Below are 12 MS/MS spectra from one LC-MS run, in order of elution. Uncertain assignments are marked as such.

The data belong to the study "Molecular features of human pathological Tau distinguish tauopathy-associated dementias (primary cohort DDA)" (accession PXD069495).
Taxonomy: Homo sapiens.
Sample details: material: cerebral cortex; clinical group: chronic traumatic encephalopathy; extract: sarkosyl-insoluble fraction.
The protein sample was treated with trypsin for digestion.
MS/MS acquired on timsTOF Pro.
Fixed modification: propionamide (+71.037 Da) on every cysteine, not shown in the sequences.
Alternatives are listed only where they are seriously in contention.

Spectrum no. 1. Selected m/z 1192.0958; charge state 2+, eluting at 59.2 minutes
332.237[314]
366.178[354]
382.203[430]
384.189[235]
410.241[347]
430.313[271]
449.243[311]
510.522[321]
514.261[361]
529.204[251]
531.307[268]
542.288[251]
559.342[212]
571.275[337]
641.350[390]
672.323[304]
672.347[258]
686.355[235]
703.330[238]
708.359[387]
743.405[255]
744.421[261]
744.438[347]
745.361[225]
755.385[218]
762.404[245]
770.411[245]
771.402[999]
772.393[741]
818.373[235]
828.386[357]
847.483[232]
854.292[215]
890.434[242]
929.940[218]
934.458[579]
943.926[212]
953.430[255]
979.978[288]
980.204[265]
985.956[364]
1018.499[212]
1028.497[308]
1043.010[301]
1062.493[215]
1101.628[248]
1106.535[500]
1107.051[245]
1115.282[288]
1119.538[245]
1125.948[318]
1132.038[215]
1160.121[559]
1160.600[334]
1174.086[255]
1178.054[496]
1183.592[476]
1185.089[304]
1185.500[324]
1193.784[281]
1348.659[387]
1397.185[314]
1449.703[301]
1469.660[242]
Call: IGQGASGTVYTAM[Oxidation]DVATGQEVAIK (90%)
Chemical formula: C101H167N27O37S; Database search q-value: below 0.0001; Neutral mass: 2382.177 Da
Peak annotations: 559.342 (y5), 744.421 (y7), 1348.659 (y13), 1449.703 (y14), 1043.010 (y21++), 1107.051 (y22++), 514.261 (b6), 571.275 (b7), 672.323 (b8), 771.402 (b9), 934.458 (b10), 1106.535 (b12), 1018.499 (b11-NH3), 743.405 (a9), 1183.592 (precursor-NH3++)

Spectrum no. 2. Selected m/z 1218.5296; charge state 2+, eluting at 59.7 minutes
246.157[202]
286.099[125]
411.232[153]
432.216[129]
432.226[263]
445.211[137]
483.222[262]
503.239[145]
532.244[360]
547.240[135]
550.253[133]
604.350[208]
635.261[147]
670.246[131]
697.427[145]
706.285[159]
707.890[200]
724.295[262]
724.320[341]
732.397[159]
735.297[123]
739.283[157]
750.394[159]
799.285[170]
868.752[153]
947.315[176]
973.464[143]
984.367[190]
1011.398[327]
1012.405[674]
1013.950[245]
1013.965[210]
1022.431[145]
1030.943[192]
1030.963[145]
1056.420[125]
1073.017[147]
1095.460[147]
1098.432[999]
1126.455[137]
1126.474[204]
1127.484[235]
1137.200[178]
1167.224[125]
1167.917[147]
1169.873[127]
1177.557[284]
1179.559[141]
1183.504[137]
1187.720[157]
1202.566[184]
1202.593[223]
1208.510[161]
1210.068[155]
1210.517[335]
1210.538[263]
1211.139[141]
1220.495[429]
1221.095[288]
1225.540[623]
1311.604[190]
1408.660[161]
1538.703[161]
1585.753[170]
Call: EVFSSCSSEVVLSGDDEEYQR (90%)
Chemical formula: C101H154N26O42S; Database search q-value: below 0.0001; Neutral mass: 2435.045 Da
Peak annotations: 724.320 (y5), 1011.398 (y8), 1098.432 (y9), 1538.703 (y13), 1030.943 (y18++), 550.253 (b5), 724.295 (b6), 1126.474 (b10), 1225.540 (b11), 1022.431 (y18-NH3++), 1095.460 (y19-H2O++), 445.211 (b4-H2O), 532.244 (b5-H2O), 706.285 (b6-H2O), 1127.484 (b10 13C)

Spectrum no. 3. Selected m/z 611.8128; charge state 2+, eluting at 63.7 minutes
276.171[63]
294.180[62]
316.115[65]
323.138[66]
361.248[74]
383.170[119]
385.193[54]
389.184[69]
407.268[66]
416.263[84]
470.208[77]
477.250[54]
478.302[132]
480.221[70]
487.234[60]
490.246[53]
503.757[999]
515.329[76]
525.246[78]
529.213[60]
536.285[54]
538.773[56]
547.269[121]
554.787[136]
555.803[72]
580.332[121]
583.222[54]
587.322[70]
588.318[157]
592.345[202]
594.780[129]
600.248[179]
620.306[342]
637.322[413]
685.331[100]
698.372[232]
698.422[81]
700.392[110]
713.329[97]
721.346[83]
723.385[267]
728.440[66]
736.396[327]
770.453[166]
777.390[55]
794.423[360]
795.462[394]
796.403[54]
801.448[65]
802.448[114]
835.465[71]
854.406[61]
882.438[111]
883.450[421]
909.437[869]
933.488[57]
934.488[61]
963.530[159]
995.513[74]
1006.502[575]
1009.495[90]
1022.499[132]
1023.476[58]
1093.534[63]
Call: NPQFVFDIDK (99%)
Chemical formula: C57H83N13O17; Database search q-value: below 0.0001; Neutral mass: 1221.611 Da
Peak annotations: 490.246 (y4), 637.322 (y5), 736.396 (y6), 883.450 (y7), 554.787 (y9++), 487.234 (b4), 323.138 (b3-NH3), 470.208 (b4-NH3)

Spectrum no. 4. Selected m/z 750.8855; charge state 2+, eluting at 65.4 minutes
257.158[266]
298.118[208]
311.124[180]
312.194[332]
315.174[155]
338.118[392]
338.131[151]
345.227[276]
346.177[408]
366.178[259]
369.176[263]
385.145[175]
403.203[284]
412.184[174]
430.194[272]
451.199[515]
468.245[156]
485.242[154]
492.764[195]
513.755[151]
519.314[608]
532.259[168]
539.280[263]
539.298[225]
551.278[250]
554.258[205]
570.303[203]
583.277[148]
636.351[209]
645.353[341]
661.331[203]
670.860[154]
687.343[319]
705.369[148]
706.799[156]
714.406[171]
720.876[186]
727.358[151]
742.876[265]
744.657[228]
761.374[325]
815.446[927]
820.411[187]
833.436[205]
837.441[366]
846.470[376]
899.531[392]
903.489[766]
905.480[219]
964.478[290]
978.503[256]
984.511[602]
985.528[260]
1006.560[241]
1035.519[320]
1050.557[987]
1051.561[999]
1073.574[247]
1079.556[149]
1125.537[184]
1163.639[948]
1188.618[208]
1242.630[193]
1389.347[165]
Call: YCLFGNNVTLASK (90%)
Chemical formula: C67H105N17O20S; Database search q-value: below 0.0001; Neutral mass: 1499.756 Da
Peak annotations: 519.314 (y5), 846.470 (y8), 903.489 (y9), 1050.557 (y10), 1163.639 (y11), 338.118 (b2), 451.199 (b3), 714.406 (y7-H2O), 1051.561 (y10 13C)

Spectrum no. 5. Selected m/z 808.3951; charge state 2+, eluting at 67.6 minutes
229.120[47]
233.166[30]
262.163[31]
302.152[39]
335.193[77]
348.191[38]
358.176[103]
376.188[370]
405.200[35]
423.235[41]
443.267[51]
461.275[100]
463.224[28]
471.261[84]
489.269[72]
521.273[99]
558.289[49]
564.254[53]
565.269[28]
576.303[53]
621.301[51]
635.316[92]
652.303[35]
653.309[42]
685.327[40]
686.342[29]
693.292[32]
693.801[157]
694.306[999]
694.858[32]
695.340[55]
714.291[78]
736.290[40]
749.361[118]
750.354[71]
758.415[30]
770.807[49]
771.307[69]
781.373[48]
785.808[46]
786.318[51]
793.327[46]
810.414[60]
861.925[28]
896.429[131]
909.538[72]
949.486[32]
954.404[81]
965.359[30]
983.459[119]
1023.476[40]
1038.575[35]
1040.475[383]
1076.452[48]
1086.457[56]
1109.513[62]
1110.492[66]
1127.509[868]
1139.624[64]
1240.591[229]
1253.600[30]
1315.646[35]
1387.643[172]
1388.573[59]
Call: EVFISGSFNNWSTK (99%)
Chemical formula: C74H106N18O23; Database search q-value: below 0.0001; Neutral mass: 1614.776 Da
Peak annotations: 335.193 (y3), 521.273 (y4), 635.316 (y5), 749.361 (y6), 896.429 (y7), 983.459 (y8), 1040.475 (y9), 1127.509 (y10), 564.254 (y10++), 1240.591 (y11), 1387.643 (y12), 229.120 (b2), 376.188 (b3), 489.269 (b4), 576.303 (b5), 1109.513 (y10-H2O), 1110.492 (y10-NH3), 685.327 (y12-H2O++), 358.176 (b3-H2O), 471.261 (b4-H2O), 558.289 (b5-H2O), 348.191 (a3), 461.275 (a4)

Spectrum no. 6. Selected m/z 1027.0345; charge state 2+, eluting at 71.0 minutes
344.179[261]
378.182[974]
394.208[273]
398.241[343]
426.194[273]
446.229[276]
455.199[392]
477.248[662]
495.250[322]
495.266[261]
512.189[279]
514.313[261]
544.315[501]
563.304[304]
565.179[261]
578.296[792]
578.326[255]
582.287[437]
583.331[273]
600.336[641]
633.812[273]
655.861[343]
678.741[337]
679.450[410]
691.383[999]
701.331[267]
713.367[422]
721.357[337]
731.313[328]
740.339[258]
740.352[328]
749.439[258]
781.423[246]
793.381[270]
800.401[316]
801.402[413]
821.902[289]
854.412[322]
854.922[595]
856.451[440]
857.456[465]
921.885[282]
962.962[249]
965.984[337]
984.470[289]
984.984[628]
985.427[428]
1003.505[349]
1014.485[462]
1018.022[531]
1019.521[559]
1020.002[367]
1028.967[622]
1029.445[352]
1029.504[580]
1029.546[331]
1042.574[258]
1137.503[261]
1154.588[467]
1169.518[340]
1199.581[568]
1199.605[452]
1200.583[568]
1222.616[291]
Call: KLGDVSPTQIDVSQFGSFK (90%)
Chemical formula: C92H145N23O30; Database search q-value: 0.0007; Neutral mass: 2052.054 Da
Peak annotations: 713.367 (y6), 800.401 (y7), 1014.485 (y9), 600.336 (b6), 1154.588 (b11), 781.423 (b8-NH3), 1018.022 (precursor-H2O++)

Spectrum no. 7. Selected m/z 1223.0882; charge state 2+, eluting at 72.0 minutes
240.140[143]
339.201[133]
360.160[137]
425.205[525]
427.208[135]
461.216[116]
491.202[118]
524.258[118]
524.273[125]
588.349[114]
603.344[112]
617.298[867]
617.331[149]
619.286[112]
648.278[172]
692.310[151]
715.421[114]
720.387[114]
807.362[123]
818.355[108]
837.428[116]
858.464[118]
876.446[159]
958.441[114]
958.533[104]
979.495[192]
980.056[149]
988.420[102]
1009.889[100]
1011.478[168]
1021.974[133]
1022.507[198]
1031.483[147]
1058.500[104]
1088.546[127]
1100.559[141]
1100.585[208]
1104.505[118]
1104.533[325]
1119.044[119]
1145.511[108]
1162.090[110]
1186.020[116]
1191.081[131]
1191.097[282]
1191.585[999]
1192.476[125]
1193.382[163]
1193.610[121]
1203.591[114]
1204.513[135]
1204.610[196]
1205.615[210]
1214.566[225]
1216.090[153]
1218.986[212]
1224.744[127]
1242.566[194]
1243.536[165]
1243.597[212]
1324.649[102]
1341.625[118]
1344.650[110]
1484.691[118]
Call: MDLEKPNYIVPDYM[Oxidation]PVVYDK (90%)
Chemical formula: C112H169N23O34S2; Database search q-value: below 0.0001; Neutral mass: 2444.162 Da
Peak annotations: 425.205 (y3), 524.273 (y4), 720.387 (y6), 1145.511 (y9), 1242.566 (y10), 1341.625 (y11), 360.160 (b3), 617.298 (b5), 1104.533 (b9), 1203.591 (b10), 1191.081 (precursor-CH4SO++), 1214.566 (precursor-NH3++)

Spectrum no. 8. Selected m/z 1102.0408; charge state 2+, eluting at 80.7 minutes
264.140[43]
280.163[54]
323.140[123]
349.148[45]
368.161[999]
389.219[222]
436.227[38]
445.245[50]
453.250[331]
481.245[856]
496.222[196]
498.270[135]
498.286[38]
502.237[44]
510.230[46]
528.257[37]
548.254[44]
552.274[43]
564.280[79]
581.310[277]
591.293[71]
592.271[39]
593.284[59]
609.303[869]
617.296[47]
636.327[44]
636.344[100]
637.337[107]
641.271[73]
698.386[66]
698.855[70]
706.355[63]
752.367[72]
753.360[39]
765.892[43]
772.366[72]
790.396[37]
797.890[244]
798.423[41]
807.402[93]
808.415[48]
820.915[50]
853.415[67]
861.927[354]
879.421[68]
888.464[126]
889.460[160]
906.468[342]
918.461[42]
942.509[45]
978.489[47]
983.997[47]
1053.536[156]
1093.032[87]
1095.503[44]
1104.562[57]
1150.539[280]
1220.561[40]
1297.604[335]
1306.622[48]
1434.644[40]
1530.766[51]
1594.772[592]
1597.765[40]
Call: GYFIQPTVFGDVQDGM[Oxidation]TIAK (99%)
Chemical formula: C100H151N23O31S; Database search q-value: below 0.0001; Neutral mass: 2202.067 Da
Peak annotations: 636.344 (y6), 879.421 (y8), 978.489 (y9), 1150.539 (y11), 1297.604 (y12), 1594.772 (y15), 797.890 (y15++), 861.927 (y16++), 918.461 (y17++), 368.161 (b3), 481.245 (b4), 609.303 (b5), 706.355 (b6), 807.402 (b7), 906.468 (b8), 1053.536 (b9), 1530.766 (y15-CH4SO), 765.892 (y15-CH4SO++), 853.415 (y16-NH3++), 591.293 (b5-H2O), 592.271 (b5-NH3), 888.464 (b8-H2O), 453.250 (a4), 581.310 (a5), 1093.032 (precursor-H2O++), 389.219 (internal FIQ), 445.245 (internal PTVF), 617.296 (internal PTVFGD)

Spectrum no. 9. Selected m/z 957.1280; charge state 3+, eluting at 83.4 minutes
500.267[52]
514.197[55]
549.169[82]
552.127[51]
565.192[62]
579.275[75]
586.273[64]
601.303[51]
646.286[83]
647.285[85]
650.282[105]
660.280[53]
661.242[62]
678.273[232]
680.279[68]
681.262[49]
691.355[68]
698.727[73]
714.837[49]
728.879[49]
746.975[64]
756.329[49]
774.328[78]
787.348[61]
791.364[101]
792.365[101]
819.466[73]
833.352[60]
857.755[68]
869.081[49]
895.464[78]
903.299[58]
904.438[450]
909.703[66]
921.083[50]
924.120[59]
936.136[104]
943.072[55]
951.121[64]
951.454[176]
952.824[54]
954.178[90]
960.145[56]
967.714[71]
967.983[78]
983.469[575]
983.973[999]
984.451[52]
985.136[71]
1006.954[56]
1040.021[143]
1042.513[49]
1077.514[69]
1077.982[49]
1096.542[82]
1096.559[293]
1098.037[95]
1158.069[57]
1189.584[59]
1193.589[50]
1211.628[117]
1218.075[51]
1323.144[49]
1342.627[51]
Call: SSEM[Oxidation]NILIPQDGDYREFPIPEQFK (60%)
Neutral mass: 2868.362 Da
Peak annotations: 983.469 (y16++), 1040.021 (y17++), 1096.559 (y18++), 565.192 (b5), 678.273 (b6), 791.364 (b7), 904.438 (b8), 661.242 (b6-NH3), 774.328 (b7-NH3), 650.282 (a6), 951.121 (precursor-H2O+++), 951.454 (precursor-NH3+++), 792.365 (b7 13C), 983.973 (y16++ 13C)

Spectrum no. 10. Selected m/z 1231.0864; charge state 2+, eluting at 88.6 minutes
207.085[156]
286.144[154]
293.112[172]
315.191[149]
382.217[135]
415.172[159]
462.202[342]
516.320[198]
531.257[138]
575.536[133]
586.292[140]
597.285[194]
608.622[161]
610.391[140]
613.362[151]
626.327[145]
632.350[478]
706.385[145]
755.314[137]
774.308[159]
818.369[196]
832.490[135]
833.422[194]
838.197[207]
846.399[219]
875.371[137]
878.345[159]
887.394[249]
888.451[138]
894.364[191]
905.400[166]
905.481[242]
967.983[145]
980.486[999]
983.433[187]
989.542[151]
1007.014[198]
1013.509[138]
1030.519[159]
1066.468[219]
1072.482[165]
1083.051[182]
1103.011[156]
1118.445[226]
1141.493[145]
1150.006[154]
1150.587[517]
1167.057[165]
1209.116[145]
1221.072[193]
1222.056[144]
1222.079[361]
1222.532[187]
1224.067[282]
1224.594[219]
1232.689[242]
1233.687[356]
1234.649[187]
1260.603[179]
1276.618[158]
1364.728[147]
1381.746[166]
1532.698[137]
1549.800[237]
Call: M[Oxidation]SNIYESAANTLGIFNSPCLTK (90%)
Chemical formula: C106H169N27O36S2; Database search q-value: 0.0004; Neutral mass: 2460.158 Da
Peak annotations: 632.350 (y5), 833.422 (y7), 980.486 (y8), 1150.587 (y10), 1364.728 (y12), 1549.800 (y14), 462.202 (b4), 983.433 (b9), 894.364 (b8-H2O), 1222.079 (precursor-H2O++)

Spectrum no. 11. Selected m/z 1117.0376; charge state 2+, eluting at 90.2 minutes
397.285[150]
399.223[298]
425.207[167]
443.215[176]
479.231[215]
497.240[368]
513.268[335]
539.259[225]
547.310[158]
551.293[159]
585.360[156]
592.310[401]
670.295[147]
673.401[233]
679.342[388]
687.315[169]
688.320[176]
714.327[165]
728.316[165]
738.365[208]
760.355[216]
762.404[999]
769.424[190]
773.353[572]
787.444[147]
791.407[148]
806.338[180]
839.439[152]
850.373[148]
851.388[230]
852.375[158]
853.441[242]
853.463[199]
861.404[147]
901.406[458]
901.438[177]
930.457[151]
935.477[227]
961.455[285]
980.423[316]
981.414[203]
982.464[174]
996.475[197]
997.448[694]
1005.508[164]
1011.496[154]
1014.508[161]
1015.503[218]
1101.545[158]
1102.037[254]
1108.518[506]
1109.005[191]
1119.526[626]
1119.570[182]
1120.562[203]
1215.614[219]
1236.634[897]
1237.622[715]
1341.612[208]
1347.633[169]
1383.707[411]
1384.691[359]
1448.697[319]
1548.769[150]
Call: LGVENCYFPMFVSQSALEK (90%)
Chemical formula: C101H153N23O30S2; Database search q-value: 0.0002; Neutral mass: 2232.061 Da
Peak annotations: 547.310 (y5), 762.404 (y7), 1236.634 (y11), 1383.707 (y12), 982.464 (y16++), 399.223 (b4), 513.268 (b5), 687.315 (b6), 850.373 (b7), 997.448 (b8), 670.295 (b6-NH3), 980.423 (b8-NH3), 1108.518 (precursor-NH3++)

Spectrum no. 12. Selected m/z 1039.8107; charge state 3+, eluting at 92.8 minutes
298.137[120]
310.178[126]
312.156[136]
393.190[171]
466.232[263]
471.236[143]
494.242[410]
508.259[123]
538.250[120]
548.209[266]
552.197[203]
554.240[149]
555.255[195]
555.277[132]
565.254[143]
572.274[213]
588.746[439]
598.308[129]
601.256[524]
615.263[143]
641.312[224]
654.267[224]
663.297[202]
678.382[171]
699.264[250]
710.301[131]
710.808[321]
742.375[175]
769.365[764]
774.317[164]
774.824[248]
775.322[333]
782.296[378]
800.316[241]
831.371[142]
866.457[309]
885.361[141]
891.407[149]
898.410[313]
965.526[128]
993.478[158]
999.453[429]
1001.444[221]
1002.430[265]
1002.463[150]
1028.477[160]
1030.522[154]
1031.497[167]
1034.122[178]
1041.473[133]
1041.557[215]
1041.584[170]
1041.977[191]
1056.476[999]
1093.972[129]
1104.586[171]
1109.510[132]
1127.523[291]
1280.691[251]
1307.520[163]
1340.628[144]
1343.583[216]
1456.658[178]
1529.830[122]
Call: QVEVDCQQCMLEILDTAGTEQFTAM[Oxidation]R (90%)
Chemical formula: C128H209N35O47S4; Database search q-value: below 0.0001; Neutral mass: 3116.410 Da
Peak annotations: 393.190 (y3), 494.242 (y4), 641.312 (y5), 769.365 (y6), 898.410 (y7), 999.453 (y8), 1056.476 (y9), 1127.523 (y10), 1343.583 (y12), 1456.658 (y13), 1001.444 (b8), 312.156 (y5-H2O++), 1109.510 (y10-H2O), 555.255 (y10-H2O++), 663.297 (y12-H2O++), 554.240 (b5-NH3), 1034.122 (precursor-NH3+++)
Likely also present: YADDSFTPAFVSTVGIDFK [z=2] - 678.382 (y6), 699.264 (b6), 866.457 (y8), 965.526 (y9), 1280.691 (y12)